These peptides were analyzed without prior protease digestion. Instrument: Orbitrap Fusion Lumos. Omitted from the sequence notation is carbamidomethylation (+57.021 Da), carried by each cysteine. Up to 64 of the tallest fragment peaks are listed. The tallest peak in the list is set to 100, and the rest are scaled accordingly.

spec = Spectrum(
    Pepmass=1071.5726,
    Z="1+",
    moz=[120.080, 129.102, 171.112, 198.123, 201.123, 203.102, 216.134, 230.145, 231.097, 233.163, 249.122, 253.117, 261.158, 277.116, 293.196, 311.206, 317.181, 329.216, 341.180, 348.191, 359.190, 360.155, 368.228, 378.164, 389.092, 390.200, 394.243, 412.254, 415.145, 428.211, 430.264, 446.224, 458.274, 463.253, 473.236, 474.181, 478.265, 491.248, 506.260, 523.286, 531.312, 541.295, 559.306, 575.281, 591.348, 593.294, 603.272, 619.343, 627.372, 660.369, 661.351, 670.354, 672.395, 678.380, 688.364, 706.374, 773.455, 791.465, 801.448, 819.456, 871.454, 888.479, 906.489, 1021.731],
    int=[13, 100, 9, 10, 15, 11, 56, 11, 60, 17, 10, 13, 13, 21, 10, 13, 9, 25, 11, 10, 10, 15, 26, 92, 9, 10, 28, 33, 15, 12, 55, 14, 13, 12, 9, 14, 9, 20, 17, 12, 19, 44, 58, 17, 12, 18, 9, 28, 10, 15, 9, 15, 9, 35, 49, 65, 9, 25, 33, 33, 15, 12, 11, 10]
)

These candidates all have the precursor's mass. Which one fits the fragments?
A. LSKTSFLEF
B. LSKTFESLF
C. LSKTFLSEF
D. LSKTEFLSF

LSKTEFLSF (D). Matched b and y ion counts: 5 for A, 6 for B, 5 for C and 9 for D.

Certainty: 0.99
Matched peaks:
- imm(F), 120.080
- b2, 201.123
- y2, 253.117
- internal SKT, 317.181
- b3, 329.216
- internal KTE-H2O, 341.180
- y3-H2O, 348.191
- internal KTE, 359.190
- internal TEF-H2O, 360.155
- internal TEF, 378.164
- internal EFL, 390.200
- b4-H2O, 412.254
- b4, 430.264
- internal SKTE, 446.224
- internal TEFL, 491.248
- internal KTEF, 506.260
- a5, 531.312
- b5-H2O, 541.295
- b5, 559.306
- a6, 678.380
- b6-H2O, 688.364
- b6, 706.374
- a7, 791.465
- b7-H2O, 801.448
- b7, 819.456
- y7, 871.454
- b8-H2O, 888.479
- b8, 906.489